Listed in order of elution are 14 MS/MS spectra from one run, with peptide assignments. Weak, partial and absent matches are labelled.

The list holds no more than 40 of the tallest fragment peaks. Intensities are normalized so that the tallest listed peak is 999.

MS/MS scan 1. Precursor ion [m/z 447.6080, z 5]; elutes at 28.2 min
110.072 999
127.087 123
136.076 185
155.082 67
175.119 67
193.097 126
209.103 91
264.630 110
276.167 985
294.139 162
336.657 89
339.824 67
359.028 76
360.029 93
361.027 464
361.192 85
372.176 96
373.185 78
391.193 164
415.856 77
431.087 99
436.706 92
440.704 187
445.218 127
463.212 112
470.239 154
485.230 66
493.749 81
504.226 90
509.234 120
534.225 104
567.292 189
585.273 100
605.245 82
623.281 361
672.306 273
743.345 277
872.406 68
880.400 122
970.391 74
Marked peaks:
175.119,y1
276.167,y2
391.193,y3
264.630,y4++
585.273,y5
672.306,y6
336.657,y6++
743.345,y7
372.176,y7++
880.400,y8
440.704,y8++
294.139,y8+++
509.234,y9++
339.824,y9+++
623.281,y11++
415.856,y11+++
373.185,y3-H2O
872.406,y16-H2O++
127.087,int GP-CO
155.082,int GP
209.103,int HA
463.212,int PPMH
110.072,Imm-H
136.076,Imm-Y
Top hit: (+42.01)-YLGPPHQGPPMHHASGHDTR
P(correct): 0.90
Other candidates: -
Formula: C97H140N32O28S
Calculated mass: 2233.0236 Da
Taxon: Homo sapiens
Neutral mass: 2233.004 Da

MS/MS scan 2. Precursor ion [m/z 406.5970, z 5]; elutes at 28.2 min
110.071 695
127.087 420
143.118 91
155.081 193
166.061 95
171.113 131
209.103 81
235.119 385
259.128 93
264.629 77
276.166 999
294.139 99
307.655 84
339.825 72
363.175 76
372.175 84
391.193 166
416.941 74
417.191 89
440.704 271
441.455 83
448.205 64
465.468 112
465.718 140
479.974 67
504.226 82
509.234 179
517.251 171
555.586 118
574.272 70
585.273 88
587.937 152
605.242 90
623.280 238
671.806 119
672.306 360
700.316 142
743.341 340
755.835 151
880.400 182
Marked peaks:
276.166,y2
391.193,y3
264.629,y4++
585.273,y5
672.306,y6
743.341,y7
372.175,y7++
880.400,y8
440.704,y8++
294.139,y8+++
509.234,y9++
339.825,y9+++
623.280,y11++
671.806,y12++
448.205,y12+++
700.316,y13++
555.586,y15+++
587.937,y16+++
171.113,b2
755.835,y14-NH3++
143.118,a2
127.087,int GP-CO
155.081,int GP
209.103,int HA
235.119,int PH
363.175,int PHQ
517.251,int PPHQG
110.071,Imm-H
Top hit: LGPPHQGPPMHHASGHDTR
P(correct): 0.99
Other candidates: -
Formula: C86H129N31O25S
Calculated mass: 2027.9497 Da
Taxon: Homo sapiens
Neutral mass: 2027.949 Da

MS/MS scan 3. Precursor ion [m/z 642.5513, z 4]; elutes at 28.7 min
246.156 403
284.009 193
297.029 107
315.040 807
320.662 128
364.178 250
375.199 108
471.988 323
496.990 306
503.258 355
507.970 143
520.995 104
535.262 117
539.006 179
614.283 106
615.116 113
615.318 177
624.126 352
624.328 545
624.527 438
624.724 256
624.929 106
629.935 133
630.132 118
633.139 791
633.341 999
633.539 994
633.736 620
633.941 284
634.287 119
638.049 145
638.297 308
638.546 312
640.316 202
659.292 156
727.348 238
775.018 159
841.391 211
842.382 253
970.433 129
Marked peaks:
246.156,y2
375.199,y3
503.258,y4
640.316,y5
320.662,y5++
727.348,y6
364.178,y6++
841.391,y7
638.049,prec-H2O++++
638.297,prec-NH3++++
638.546,prec-NH3++++ iso1
Top hit: (+43.01)-MFELM(+15.99)KQMKLC(+57.02)VQNSHQEAR
P(correct): 0.40
Other candidates: (+43.01)-MFELMKQM(+15.99)KLC(+57.02)VQNSHQEAR (confidence 0.30); (+43.01)-M(+15.99)FELMKQMKLC(+57.02)VQNSHQEAR (confidence 0.20)
Taxon: Homo sapiens
Neutral mass: 2566.176 Da

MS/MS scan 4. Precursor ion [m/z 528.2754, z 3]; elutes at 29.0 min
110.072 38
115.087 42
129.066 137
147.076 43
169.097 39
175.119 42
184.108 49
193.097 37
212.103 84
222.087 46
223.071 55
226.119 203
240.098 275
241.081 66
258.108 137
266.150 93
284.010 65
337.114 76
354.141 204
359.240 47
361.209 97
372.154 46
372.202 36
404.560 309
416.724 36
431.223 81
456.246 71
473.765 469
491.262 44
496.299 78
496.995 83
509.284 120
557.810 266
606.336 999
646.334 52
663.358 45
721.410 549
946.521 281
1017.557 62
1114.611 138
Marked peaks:
175.119,y1
359.240,y3
496.299,y4
721.410,y6
361.209,y6++
946.521,y8
473.765,y8++
1017.557,y9
509.284,y9++
1114.611,y10
557.810,y10++
606.336,y11++
404.560,y11+++
663.358,y12++
258.108,b2
372.154,b3
416.724,y7-NH3++
240.098,b2-H2O
241.081,b2-NH3
354.141,b3-H2O
169.097,int PA
184.108,int NP-CO
212.103,int NP
226.119,int PQ
266.150,int PPA
491.262,int PPAPQ
110.072,Imm-H
Top hit: QQ(+0.98)NPPAPQPQHLAR
P(correct): 0.65
Other candidates: Q(+0.98)QNPPAPQPQHLAR (confidence 0.35)
Taxon: Homo sapiens
Neutral mass: 1581.804 Da

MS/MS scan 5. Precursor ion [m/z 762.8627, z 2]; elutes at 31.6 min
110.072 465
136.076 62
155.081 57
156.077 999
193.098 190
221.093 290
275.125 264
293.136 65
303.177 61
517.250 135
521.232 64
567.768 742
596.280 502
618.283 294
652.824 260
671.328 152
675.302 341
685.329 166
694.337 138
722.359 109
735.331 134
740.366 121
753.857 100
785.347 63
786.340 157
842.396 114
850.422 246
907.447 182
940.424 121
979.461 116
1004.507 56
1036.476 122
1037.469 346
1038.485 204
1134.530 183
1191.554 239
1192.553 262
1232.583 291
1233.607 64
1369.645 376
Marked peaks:
156.077,y1
293.136,y2
521.232,y4
618.283,y5
675.302,y6
940.424,y8
1037.469,y9
1134.530,y10
567.768,y10++
1191.554,y11
596.280,y11++
652.824,y12++
221.093,b2
722.359,b7
850.422,b8
907.447,b9
1004.507,b10
1232.583,b12
1369.645,b13
685.329,b13++
275.125,y2-H2O
786.340,y7-NH3
193.098,a2
753.857,prec-H2O++
155.081,int GP
517.250,int PPHQG
110.072,Imm-H
136.076,Imm-Y
1192.553,y11 iso1
Top hit: GYLGPPHQGPPMHH
P(correct): 0.99
Other candidates: -
Formula: C69H97N21O17S
Calculated mass: 1523.7092 Da
Neutral mass: 1523.711 Da

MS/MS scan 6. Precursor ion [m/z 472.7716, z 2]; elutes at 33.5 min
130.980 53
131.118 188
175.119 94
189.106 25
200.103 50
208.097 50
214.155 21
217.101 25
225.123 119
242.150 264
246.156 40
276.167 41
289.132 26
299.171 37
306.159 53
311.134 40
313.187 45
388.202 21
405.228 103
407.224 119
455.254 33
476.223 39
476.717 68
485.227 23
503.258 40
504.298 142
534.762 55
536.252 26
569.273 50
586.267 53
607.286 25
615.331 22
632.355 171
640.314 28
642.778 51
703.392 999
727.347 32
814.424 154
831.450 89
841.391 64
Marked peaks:
175.119,y1
306.159,y2
405.228,y3
504.298,y4
632.355,y5
703.392,y6
831.450,y7
242.150,b2
313.187,b3
289.132,y2-NH3
388.202,y3-NH3
615.331,y5-NH3
814.424,y7-NH3
225.123,b2-NH3
214.155,a2
200.103,int QA
299.171,int AQV
Top hit: LQAQVVMR
P(correct): 0.99
Other candidates: -
Formula: C40H73N13O11S
Calculated mass: 943.5273 Da
Neutral mass: 943.529 Da

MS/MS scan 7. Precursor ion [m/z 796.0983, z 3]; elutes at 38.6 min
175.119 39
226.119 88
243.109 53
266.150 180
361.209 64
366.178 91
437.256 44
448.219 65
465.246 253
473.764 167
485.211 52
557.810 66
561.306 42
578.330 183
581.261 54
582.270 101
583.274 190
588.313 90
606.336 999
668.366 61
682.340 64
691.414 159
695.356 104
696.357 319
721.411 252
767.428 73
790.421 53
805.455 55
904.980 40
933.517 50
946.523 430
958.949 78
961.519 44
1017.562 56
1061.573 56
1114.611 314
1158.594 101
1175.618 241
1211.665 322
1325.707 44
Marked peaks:
175.119,y1
721.411,y6
361.209,y6++
946.523,y8
473.764,y8++
1017.562,y9
1114.611,y10
557.810,y10++
1211.665,y11
606.336,y11++
1325.707,y12
904.980,y16++
961.519,y17++
366.178,b4
465.246,b5
578.330,b6
691.414,b7
805.455,b8
933.517,b9
1061.573,b10
1175.618,b11
448.219,b5-NH3
561.306,b6-NH3
1158.594,b11-NH3
790.421,prec-NH3+++
226.119,int PQ
243.109,int NQ
266.150,int PPA
485.211,int NQQN
588.313,int PPAPQP
Top hit: PGPNVLLNQQNPPAPQPQHLAR
P(correct): 0.99
Other candidates: -
Formula: C105H168N34O30
Calculated mass: 2385.2666 Da
Taxon: Homo sapiens
Neutral mass: 2385.273 Da

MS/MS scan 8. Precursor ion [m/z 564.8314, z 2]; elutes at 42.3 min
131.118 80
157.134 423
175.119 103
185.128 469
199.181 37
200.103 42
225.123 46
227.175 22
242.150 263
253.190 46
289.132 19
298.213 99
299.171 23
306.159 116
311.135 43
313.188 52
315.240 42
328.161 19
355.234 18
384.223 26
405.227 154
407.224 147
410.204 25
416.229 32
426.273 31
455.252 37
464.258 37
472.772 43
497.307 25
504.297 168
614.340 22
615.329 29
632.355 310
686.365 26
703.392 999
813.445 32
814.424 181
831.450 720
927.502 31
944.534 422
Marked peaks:
175.119,y1
306.159,y2
405.227,y3
504.297,y4
632.355,y5
703.392,y6
831.450,y7
416.229,y7++
944.534,y8
472.772,y8++
185.128,b2
298.213,b3
426.273,b4
497.307,b5
289.132,y2-NH3
615.329,y5-NH3
686.365,y6-NH3
814.424,y7-NH3
927.502,y8-NH3
464.258,y8-NH3++
157.134,a2
199.181,int LL-CO
200.103,int QA
227.175,int LL
242.150,int LQ
299.171,int AQV
313.188,int LQA
328.161,int QAQ
355.234,int LLQ
Top hit: ALLQAQVVMR
P(correct): 0.99
Other candidates: -
Formula: C49H89N15O13S
Calculated mass: 1127.6485 Da
Neutral mass: 1127.648 Da

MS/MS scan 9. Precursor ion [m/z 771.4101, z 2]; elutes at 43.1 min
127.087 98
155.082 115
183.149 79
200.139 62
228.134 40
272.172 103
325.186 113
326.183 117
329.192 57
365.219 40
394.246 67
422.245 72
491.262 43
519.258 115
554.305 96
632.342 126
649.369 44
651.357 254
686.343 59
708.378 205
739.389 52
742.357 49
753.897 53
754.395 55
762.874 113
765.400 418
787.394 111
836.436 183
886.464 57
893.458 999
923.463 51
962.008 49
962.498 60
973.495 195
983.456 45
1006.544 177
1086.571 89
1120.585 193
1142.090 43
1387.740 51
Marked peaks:
272.172,y2
329.192,y3
554.305,y5
651.357,y6
708.378,y7
765.400,y8
836.436,y9
893.458,y10
1006.544,y11
1120.585,y12
1387.740,y15
155.082,b2
649.369,b7
519.258,b6-NH3
632.342,b7-NH3
127.087,a2
200.139,int IN-CO
228.134,int IN
325.186,int PIN
365.219,int PGPI
Top hit: GPGPINIGAGGPPQGPR
P(correct): 0.99
Other candidates: -
Formula: C67H108N22O20
Calculated mass: 1540.8110 Da
Taxon: Homo sapiens
Neutral mass: 1540.806 Da

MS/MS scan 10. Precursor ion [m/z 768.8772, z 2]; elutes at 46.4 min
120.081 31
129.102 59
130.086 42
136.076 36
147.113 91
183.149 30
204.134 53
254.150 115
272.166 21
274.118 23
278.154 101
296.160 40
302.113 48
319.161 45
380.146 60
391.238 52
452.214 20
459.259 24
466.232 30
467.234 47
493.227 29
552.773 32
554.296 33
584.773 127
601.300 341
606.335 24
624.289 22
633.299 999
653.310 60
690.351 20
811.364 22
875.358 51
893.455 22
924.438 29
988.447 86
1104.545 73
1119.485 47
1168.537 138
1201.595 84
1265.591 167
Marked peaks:
147.113,y1
278.154,y2
391.238,y3
1168.537,y9
584.773,y9++
1265.591,y10
633.299,y10++
129.102,y1-H2O
130.086,y1-NH3
924.438,y7-H2O
1104.545,y9-CH4SO
552.773,y9-CH4SO++
1201.595,y10-CH4SO
601.300,y10-CH4SO++
624.289,y10-H2O++
254.150,b3-H2O
452.214,int PPEQ
120.081,Imm-F
Top hit: ASLPPEQM(+15.99)FELMK
P(correct): 0.90
Other candidates: -
Formula: C68H109N15O21S2
Calculated mass: 1535.7364 Da
Neutral mass: 1535.740 Da

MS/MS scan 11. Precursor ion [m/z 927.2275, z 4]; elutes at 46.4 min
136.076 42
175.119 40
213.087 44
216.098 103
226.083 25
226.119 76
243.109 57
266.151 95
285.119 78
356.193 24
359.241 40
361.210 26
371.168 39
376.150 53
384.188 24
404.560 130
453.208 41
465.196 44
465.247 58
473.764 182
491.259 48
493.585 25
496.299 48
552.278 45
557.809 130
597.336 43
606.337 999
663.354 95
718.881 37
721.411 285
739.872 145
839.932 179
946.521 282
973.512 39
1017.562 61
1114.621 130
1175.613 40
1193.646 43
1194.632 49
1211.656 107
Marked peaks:
175.119,y1
359.241,y3
496.299,y4
721.411,y6
361.210,y6++
946.521,y8
473.764,y8++
1017.562,y9
1114.621,y10
557.809,y10++
1211.656,y11
606.337,y11++
404.560,y11+++
663.354,y12++
1193.646,y22++
465.247,y8-NH3++
1194.632,y11-NH3
839.932,y15-NH3++
226.119,int PQ
243.109,int NQ
266.151,int PPA
356.193,int LNQ
371.168,int NQQ
491.259,int PPAPQ
Top hit: VSVSGPGPGPGPGLC(+57.02)PGPNVLLNQQNPPAPQPQHLAR with an M+1 precursor
P(correct): 0.25
Other candidates: VSVSGPGPGPGPGLC(+57.02)PGPNVLLN(+0.98)QQNPPAPQPQHLAR (confidence 0.15); VSVSGPGPGPGPGLC(+57.02)PGPN(+0.98)VLLNQQNPPAPQPQHLAR (confidence 0.15); VSVSGPGPGPGPGLC(+57.02)PGPNVLLNQQ(+0.98)NPPAPQPQHLAR (confidence 0.15)
Neutral mass: 3704.881 Da (M+1 peak)

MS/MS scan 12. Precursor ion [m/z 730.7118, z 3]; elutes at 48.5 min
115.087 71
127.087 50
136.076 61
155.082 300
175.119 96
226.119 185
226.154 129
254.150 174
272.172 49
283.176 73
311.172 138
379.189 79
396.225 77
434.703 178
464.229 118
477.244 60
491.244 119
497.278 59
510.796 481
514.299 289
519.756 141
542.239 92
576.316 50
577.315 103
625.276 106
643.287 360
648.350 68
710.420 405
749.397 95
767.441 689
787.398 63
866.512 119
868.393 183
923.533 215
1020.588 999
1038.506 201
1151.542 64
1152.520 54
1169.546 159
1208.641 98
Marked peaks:
175.119,y1
514.299,y4
710.420,y6
767.441,y7
866.512,y8
923.533,y9
1020.588,y10
510.796,y10++
576.316,y11++
1208.641,y12
643.287,b7
868.393,b9
1038.506,b11
1169.546,b12
625.276,b7-H2O
1151.542,b12-H2O
1152.520,b12-NH3
127.087,int PG-CO
155.082,int PG
226.119,int QP
254.150,int PGV
311.172,int PGVG
396.225,int PQLG
542.239,int PGGAMQ
Top hit: TPGGAMQPQLGMPGVGPVPLER with an M+1 precursor
P(correct): 0.90
Other candidates: -
Formula: C95H157N27O28S2
Calculated mass: 2188.1133 Da
Taxon: Homo sapiens
Neutral mass: 2189.114 Da (M+1 peak)

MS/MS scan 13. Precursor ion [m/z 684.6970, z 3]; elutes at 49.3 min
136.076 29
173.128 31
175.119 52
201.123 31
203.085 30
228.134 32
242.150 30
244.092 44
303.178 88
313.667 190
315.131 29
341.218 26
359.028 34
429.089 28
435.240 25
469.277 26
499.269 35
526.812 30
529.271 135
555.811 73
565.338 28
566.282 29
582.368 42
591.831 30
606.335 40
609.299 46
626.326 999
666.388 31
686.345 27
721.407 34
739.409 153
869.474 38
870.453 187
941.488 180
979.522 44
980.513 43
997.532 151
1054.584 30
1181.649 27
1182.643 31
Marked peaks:
175.119,y1
303.178,y2
529.271,y4
626.326,y5
313.667,y5++
739.409,y6
870.453,y7
941.488,y8
1054.584,y9
1182.643,y10
228.134,b2
341.218,b3
469.277,b4
582.368,b5
869.474,b8
997.532,b9
1181.649,b11
609.299,y5-NH3
721.407,y6-H2O
565.338,b5-NH3
666.388,b6-NH3
979.522,b9-H2O
980.513,b9-NH3
203.085,int AM
242.150,int LQ
244.092,int DQ
315.131,int ADQ
Top hit: QVLQLTADQIAMLPPEQR with an M+1 precursor
P(correct): 0.90
Other candidates: -
Formula: C89H151N25O28S
Calculated mass: 2050.0881 Da
Neutral mass: 2051.069 Da (M+1 peak)

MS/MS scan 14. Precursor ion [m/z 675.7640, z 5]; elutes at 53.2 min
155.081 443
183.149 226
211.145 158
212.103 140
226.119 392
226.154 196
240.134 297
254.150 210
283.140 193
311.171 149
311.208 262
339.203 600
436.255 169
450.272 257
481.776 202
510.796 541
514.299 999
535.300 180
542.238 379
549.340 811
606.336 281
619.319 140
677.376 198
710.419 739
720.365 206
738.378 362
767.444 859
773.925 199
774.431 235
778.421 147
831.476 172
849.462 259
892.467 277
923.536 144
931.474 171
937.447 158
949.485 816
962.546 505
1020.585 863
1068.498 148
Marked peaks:
514.299,y4
710.419,y6
767.444,y7
923.536,y9
1020.585,y10
510.796,y10++
773.925,y15++
211.145,b2
450.272,b5
549.340,b6
831.476,b10
183.149,a2
155.081,int PG
212.103,int GPG
226.119,int QP
240.134,int PAA
254.150,int VPG
283.140,int PGAG
311.171,int PGVG
339.203,int PQL
436.255,int PAAVP
542.238,int PGGAMQ
774.431,y15++ iso1
Top hit: PIPAAVPGAGPGSLTPGGAMQPQLGMPGVGPVPLER with an M+1 precursor
P(correct): 0.90
Other candidates: -
Formula: C150H245N41O43S2
Calculated mass: 3372.7686 Da
Taxon: Homo sapiens
Neutral mass: 3373.784 Da (M+1 peak)

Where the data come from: Species sampled: Homo sapiens. For these spectra the fragmentation method was HCD.